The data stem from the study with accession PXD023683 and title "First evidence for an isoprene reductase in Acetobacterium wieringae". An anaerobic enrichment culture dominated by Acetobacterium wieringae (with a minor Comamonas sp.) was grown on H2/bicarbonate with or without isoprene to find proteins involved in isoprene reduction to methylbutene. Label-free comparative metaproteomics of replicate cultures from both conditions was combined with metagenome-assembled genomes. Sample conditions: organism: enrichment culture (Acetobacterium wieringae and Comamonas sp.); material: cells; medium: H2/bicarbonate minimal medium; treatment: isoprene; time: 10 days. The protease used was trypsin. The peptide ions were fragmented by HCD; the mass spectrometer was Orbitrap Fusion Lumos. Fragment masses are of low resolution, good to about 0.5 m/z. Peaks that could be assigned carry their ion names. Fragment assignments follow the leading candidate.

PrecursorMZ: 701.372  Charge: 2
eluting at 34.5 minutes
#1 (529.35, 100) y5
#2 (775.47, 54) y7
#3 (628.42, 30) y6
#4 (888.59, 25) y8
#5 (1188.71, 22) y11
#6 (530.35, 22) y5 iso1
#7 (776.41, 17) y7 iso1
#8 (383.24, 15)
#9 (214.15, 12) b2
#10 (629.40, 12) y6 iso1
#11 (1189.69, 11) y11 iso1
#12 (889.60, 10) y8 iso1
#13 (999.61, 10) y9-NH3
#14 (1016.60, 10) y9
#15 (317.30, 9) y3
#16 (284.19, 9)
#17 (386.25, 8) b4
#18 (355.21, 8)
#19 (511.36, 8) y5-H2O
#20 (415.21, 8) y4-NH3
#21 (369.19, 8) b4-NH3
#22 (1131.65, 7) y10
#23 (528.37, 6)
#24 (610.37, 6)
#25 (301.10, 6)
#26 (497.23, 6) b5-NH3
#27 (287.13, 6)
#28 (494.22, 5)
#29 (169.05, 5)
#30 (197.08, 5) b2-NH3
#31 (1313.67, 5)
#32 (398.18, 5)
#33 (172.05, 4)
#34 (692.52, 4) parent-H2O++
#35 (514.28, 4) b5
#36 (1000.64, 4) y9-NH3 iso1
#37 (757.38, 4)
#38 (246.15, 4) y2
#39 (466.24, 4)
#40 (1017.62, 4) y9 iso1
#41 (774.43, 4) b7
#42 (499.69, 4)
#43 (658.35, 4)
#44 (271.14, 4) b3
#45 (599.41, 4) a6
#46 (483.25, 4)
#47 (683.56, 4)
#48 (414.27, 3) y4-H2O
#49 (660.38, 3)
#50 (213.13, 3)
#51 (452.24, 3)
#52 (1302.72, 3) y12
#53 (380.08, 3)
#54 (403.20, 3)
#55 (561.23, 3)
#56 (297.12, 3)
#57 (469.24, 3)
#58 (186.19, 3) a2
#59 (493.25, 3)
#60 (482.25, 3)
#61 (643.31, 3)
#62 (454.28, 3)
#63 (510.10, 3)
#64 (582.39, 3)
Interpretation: VNGDQLFVPDAVK
Confidence: 0.99
Could also be: none
PTMs: none; Monoisotopic mass: 1400.7300 Da; Explained intensity: 75%; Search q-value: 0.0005